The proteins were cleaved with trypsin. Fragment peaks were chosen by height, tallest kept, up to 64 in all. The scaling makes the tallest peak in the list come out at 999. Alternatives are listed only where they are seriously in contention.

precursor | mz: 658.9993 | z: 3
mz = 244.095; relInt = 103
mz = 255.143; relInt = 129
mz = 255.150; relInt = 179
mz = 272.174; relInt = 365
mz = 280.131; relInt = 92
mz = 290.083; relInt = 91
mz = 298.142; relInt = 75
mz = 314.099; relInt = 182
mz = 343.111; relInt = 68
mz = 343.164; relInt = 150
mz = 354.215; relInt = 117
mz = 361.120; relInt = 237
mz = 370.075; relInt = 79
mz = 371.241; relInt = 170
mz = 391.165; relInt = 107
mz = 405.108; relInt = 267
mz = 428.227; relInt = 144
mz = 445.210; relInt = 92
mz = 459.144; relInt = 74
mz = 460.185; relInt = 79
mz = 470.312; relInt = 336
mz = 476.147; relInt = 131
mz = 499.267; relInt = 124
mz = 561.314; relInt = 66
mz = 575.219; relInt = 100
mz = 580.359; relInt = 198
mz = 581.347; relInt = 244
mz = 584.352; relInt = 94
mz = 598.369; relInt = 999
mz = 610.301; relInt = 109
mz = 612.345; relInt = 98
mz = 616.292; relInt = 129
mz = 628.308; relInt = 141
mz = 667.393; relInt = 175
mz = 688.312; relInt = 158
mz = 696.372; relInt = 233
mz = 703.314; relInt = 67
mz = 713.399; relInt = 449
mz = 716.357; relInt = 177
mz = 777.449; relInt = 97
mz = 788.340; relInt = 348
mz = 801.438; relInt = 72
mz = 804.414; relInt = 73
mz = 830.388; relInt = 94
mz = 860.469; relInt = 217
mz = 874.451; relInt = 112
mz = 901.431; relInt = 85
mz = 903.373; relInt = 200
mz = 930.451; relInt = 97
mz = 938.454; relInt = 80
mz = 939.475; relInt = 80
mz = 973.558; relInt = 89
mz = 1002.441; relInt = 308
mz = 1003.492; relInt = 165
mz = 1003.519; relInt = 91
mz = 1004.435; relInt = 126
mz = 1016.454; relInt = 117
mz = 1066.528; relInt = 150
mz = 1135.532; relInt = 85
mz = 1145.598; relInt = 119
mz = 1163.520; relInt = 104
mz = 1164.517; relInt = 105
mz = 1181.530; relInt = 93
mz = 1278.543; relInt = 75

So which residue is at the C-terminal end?
R = arginine.

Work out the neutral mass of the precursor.
Computed: 1973.976 Da. Method: (m/z − 1.00728) × 3.

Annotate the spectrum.
y_2 +PR at 272.174, y_3 +V at 371.241, y_4 +V at 470.312, y_5 +Q at 598.369, y_6 +N(+0.98) at 713.399, y_7 +F at 860.469, y_8 +I at 973.558, y_10 +GD at 1145.598, y_16^2 at 938.454, b_5 at 575.219, b_7 +VR at 830.388, b_9 +GD at 1002.441, y_2-NH3 at 255.143, y_3-NH3 at 354.215, y_5-NH3 at 581.347, y_6-NH3 at 696.372, internal N(+0.98)Q at 244.095, internal C(+57.02)E at 290.083, internal C(+57.02)EA-H2O at 343.111, internal N(+0.98)QV at 343.164, internal C(+57.02)EA at 361.120, internal FN(+0.98)Q at 391.165, internal DC(+57.02)E at 405.108, internal VRGD at 428.227, internal DC(+57.02)EA at 476.147

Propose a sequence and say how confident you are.
VDC(+57.02)EAVRGDIFN(+0.98)QVVPR
Assignment confidence: confident

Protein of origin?
NAD-dependent protein deacetylase sirtuin-1 (SIRT1, Q96EB6), residues 378 to 394.

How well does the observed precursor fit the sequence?
That is an error of +6.7 ppm, since the calculated m/z is 658.9949.

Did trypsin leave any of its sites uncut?
1 missed: after R7.